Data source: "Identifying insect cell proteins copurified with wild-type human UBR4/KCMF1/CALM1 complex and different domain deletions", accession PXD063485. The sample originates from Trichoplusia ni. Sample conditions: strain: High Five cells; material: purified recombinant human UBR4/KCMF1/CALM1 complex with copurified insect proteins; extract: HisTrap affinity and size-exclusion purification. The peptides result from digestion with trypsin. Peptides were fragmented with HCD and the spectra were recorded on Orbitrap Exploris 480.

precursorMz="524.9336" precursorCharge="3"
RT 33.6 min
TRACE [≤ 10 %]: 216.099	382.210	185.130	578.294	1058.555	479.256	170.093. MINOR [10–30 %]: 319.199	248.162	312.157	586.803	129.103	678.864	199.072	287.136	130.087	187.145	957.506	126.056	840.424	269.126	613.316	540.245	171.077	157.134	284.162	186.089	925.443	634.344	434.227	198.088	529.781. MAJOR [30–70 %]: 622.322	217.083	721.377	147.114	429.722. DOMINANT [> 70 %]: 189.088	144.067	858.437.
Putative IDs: {"DTLANTVHSTVDATK": "99%"}
Modified residues: none
Calculated monoisotopic mass: 1571.7791 Da
Intensity explained: 81%
Backbone bonds with an ion: 12 of 14
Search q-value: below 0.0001
Protein: Perilipin-4-like isoform X1 (LOC113502218, A0A7E5WFK9)
Precursor neutral mass: 1571.779 Da
Residues whose order the peaks leave open: D1-T2, T10-V11
Assigned peaks:
y1-H2O+: 129.103
y1-NH3+: 130.087
y1+: 147.114
internal LA-CO: 157.134
internal LA: 185.130
internal AN: 186.089
a2+: 189.088
internal NT-H2O: 198.088
b2-H2O+: 199.072
internal NT: 216.099
b2+: 217.083
y2+: 248.162
internal ANT-H2O: 269.126
internal ANT: 287.136
b3-H2O+: 312.157
y3+: 319.199
y8++: 429.722
y4+: 434.227
y9++: 479.256
y10++: 529.781
y11-NH3++: 578.294
y11++: 586.803
y12-H2O++: 613.316
y12++: 622.322
y6+: 634.344
y13++: 678.864
y7+: 721.377
y8-H2O+: 840.424
y8+: 858.437
y9+: 957.506
y10+: 1058.555